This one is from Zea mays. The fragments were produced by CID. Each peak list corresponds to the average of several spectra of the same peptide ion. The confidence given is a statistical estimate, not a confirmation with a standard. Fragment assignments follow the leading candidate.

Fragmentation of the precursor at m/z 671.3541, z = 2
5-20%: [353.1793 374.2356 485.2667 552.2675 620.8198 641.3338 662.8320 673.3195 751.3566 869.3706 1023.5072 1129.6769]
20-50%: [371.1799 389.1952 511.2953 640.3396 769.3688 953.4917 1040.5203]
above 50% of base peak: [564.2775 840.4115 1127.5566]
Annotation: [(840.4115, "y7"), (1127.5566, "y10"), (564.2775, "y10^2"), (389.1952, "b4"), (1040.5203, "y9"), (769.3688, "y6"), (953.4917, "y8"), (640.3396, "y5"), (511.2953, "y4"), (371.1799, "b4-H2O"), (662.8320, "parent-NH3^2"), (620.8198, "y11^2"), (641.3338, "y5 M+1"), (374.2356, "y3"), (751.3566, "y6-H2O"), (1023.5072, "y9-NH3")]
Ranking:
- TLSSIAEEHNIK: confident, 99%
Theoretical neutral mass: 1340.6936 Da
Explained intensity: 90%
Cleavages seen: 9 of 11
Stretches of unproven order: N10-K12